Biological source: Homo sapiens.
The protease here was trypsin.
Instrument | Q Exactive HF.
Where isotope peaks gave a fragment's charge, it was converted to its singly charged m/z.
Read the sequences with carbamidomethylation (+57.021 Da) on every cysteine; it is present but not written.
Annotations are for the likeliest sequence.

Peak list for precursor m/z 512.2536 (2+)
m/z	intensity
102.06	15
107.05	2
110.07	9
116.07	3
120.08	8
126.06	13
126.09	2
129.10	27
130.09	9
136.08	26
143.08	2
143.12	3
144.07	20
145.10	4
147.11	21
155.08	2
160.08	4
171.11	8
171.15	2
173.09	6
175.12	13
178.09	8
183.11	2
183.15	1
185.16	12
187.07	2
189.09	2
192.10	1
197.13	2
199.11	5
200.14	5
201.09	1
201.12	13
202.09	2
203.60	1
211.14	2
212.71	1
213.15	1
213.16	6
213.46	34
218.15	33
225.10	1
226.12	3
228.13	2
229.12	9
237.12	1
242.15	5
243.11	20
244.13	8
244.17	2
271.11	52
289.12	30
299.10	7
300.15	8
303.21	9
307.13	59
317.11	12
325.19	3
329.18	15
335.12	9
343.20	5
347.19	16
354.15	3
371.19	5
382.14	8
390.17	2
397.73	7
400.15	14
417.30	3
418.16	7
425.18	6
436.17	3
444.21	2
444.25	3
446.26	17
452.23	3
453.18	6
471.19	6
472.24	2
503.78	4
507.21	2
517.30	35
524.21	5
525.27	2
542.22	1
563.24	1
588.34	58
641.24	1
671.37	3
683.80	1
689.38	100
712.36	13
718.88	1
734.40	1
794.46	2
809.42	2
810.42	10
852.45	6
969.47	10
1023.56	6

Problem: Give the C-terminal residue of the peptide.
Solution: Lysine, K.

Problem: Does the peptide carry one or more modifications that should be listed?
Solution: Yep: acetylation on the N-terminus.

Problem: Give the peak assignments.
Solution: 147.11 [y1 +K] | 218.15 [y2 +A] | 347.19 [y3 +E] | 446.26 [y4 +V] | 517.30 [y5 +A] | 588.34 [y6 +A] | 689.38 [y7 +T] | 852.45 [y8 +Y] | 335.12 [b2 +[Acetyl]-EY] | 436.17 [b3 +T] | 507.21 [b4 +A] | 129.10 [y1-H2O] | 130.09 [y1-NH3] | 200.14 [y2-H2O] | 201.12 [y2-NH3] | 329.18 [y3-H2O] | 671.37 [y7-H2O] | 317.11 [b2-H2O] | 418.16 [b3-H2O] | 144.07 [a1] | 307.13 [a2] | 143.08 [internal AA] | 143.12 [internal AV-CO] | 145.10 [internal TA-CO] | 155.08 [internal TA-H2O] | 171.11 [internal AV] | 173.09 [internal TA] | 201.09 [internal EA] | 226.12 [internal TAA-H2O] | 229.12 [internal VE] | 242.15 [internal AAV] | 244.13 [internal TAA] | 300.15 [internal AVE] | 343.20 [internal TAAV] | 371.19 [internal AAVE] | 102.06 [imm(E)] | 136.08 [imm(Y)]

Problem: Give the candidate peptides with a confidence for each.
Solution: [Acetyl]-EYTAAVEAK - 0.85

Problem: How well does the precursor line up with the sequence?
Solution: The m/z calculates to 512.2533, so the error is +0.6 ppm.

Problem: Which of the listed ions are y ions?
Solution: y1, y2, y3, y4, y5, y6, y7 and y8.